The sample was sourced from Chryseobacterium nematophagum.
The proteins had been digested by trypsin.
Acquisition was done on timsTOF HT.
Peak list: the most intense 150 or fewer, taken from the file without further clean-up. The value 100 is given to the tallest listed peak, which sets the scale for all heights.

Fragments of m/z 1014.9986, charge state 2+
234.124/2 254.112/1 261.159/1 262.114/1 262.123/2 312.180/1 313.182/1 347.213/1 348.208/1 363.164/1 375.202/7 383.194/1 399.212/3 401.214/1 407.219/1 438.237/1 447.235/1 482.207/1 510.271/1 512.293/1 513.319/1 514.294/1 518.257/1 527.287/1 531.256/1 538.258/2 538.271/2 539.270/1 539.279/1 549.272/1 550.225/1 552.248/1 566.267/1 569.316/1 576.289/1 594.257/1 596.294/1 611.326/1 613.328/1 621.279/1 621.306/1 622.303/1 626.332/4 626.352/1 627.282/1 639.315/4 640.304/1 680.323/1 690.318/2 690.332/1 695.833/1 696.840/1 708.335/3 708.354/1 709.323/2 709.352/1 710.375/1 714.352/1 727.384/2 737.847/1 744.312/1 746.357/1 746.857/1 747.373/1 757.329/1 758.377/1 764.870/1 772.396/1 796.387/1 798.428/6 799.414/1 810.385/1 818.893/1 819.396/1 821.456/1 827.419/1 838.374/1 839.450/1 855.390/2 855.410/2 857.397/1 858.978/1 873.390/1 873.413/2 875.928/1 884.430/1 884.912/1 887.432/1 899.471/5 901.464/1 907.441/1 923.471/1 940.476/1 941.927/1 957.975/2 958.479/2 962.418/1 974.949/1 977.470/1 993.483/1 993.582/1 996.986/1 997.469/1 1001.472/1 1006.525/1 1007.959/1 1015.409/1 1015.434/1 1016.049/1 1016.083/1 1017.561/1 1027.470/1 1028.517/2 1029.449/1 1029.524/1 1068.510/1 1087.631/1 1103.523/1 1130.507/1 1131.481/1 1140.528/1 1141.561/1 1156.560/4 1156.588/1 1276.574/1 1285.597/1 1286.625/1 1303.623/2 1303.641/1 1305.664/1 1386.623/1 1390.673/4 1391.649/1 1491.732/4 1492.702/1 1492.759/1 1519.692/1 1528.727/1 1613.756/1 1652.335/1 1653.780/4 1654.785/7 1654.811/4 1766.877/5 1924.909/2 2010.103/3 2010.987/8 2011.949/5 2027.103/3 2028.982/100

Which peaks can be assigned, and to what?
2028.982  p
375.202  b3
1654.785  y14
798.428  y7
899.471  y8
626.332  y5
639.315  b5
1156.560  y10
1390.673  y12
1491.732  y13
399.212  y3
708.335  b6-H2O
234.124  a2
727.384  y6
262.123  b2
873.413  b7
1028.517  y9
958.479  y16(2+)+i
538.271  b4
709.323  b6-NH3
855.410  b7-H2O
957.975  y16(2+)
1029.524  y9+i
1303.641  y11
312.180  y2
539.279  b4+i
539.270  b4+i
1286.625  y11-NH3
1001.472  b8
746.357  y13(2+)
746.857  y13(2+)+i
737.847  y13-NH3(2+)
510.271  a4
512.293  y4
819.396  y14-H2O(2+)+i
695.833  y12(2+)
818.893  y14-H2O(2+)
1130.507  b9
1613.756  b14-NH3
884.430  y15(2+)
347.213  a3
875.928  y15-NH3(2+)
1285.597  b11-NH3
313.182  y2+i
1386.623  b12-NH3
621.306  b5-H2O

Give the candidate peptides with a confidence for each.
#1 NFIYTSFQETATNISHR [near certain]

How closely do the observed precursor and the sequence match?
Error in ppm: +6.2 (calculated m/z 1014.9923).

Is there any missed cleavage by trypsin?
Missed sites: 0.

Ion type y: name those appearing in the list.
y2, y3, y4, y5, y6, y7, y8, y9, y10, y11, y12, y13, y14, y15 and y16.

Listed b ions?
b2, b3, b4, b5, b7, b8 and b9.